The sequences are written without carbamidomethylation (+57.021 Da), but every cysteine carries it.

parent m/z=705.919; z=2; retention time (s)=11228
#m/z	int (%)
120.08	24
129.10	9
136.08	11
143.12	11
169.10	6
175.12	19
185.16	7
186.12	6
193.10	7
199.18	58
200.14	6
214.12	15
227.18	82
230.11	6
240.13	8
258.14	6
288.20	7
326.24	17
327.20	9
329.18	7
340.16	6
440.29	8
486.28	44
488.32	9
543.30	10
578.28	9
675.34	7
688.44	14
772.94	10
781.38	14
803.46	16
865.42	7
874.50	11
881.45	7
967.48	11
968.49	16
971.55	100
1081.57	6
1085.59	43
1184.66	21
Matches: {"LLVNPADTVSLLR": "confident"}
Mods: none | Formula: C63H111N17O19 | Calculated mass: 1409.8242 Da | Bond coverage: 9 of 12 | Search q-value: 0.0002 | Precursor neutral mass: 1409.823 Da
Fragment matches: int(PA) 169.10, y1 175.12, int(VN-CO) 186.12, a2 199.18, int(VN) 214.12, b2 227.18, y2 288.20, b3 326.24, int(LVN) 327.20, b4 440.29, y9^2+ 486.28, y4 488.32, y10^2+ 543.30, y6 688.44, y7 803.46, y8 874.50, y9 971.55, y10 1085.59, y11 1184.66

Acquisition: Recorded for this sample: organism: Synechococcus; treatment: uninfected. Proteolytic enzyme: trypsin. MS2 spectra: HCD, acquired on Q Exactive.